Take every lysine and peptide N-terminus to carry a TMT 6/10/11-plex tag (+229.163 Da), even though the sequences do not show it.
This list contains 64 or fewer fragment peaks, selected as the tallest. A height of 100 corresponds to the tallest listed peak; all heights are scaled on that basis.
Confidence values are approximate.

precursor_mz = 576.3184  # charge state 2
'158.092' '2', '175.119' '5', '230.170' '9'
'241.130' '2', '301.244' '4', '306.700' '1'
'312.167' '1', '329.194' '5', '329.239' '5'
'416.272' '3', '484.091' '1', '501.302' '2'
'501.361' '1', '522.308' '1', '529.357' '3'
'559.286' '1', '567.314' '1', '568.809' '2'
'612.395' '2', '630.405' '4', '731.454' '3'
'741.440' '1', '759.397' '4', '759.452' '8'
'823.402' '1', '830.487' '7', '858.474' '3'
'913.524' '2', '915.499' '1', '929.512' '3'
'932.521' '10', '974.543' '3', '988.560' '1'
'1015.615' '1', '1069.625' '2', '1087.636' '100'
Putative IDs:
1. VSITEAM[Oxidation]R (prob. 99%)
Mods: oxidation on M7
Molecular formula: C45[13C]4H87N12[15N]O16S
Calculated monoisotopic mass: 1150.6219 Da
Mass error: +0.3 ppm
Explained intensity: 32%
Backbone bonds with an ion: 7 of 7
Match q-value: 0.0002
Protein: Plectin (PLEC, A0A8P0N4L2)
Location: 4448-4455
Neutral mass: 1150.622 Da
Stretches of unproven order: none
Identified fragments:
'158.092' '2' = y1-NH3, '175.119' '5' = y1, '230.170' '9' = tag ion
'241.130' '2' = ?, '301.244' '4' = a1, '306.700' '1' = ?
'312.167' '1' = ?, '329.194' '5' = y3-CH4SO, '329.239' '5' = b1
'416.272' '3' = b2, '484.091' '1' = ?, '501.302' '2' = ?
'501.361' '1' = a3, '522.308' '1' = ?, '529.357' '3' = b3
'559.286' '1' = y5-CH4SO, '567.314' '1' = precursor-H2O^2, '568.809' '2' = ?
'612.395' '2' = b4-H2O, '630.405' '4' = b4, '731.454' '3' = a5
'741.440' '1' = b5-H2O, '759.397' '4' = ?, '759.452' '8' = b5
'823.402' '1' = y7, '830.487' '7' = b6, '858.474' '3' = ?
'913.524' '2' = b7-CH4SO, '915.499' '1' = ?, '929.512' '3' = ?
'932.521' '10' = ?, '974.543' '3' = ?, '988.560' '1' = ?
'1015.615' '1' = ?, '1069.625' '2' = ?, '1087.636' '100' = ?

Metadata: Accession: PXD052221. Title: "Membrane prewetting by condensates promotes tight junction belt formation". Origin (species): Canis lupus familiaris. Sample conditions: strain: MDCK-II. The sample was digested using trypsin. Measured on Orbitrap Fusion Lumos.